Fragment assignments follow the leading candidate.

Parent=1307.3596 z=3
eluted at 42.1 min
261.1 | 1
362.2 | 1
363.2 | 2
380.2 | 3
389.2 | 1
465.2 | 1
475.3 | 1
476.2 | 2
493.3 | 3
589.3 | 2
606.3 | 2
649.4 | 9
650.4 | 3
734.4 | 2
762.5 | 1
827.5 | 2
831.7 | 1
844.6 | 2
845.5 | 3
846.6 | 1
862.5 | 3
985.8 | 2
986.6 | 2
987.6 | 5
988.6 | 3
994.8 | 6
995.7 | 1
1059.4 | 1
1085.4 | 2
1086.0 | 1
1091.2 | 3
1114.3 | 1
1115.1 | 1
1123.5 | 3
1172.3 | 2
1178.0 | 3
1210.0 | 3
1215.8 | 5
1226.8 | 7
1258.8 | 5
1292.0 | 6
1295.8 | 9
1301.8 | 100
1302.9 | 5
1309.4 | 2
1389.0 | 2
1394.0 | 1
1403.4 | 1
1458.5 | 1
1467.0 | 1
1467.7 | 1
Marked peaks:
- y(5), 649.4
- y(8), 987.6
- y(22)^2, 1292.0
- b(3), 380.2
- b(4), 493.3
- b(5), 606.3
- b(7), 862.5
- b(18)^2, 994.8
- b(5)-NH3, 589.3
- b(7)-NH3, 845.5
- y(5) M+1, 650.4
- b(7)-NH3 M+1, 846.6
- y(8) M+1, 988.6
Proposed peptide: QNHILKQPALGHPGQRPDKEPNLAYEPQLPYIEK with an M+1 precursor, 0.85
Modifications: none | Chemical formula: C177H276N50O51 | Explained intensity: 21% | Observed mass: 3919.057 Da (M+1 peak) | Stretches of unproven order: Q1-H3, K6-Q7, P8-H12, P13-D18, K19-E26, P27-L29, P30-K34

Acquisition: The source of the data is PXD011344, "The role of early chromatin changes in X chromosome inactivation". In terms of species, the sample is from Mus musculus. The sample: strain: TX1072 female embryonic stem cell line or derived clone; material: embryonic stem cell nuclear extract; extract: anti-FLAG immunoprecipitation, on-bead digest. Digest: trypsin. Spectra from Orbitrap Fusion, fragmentation method HCD. Fragment m/z values are accurate only to about 0.5.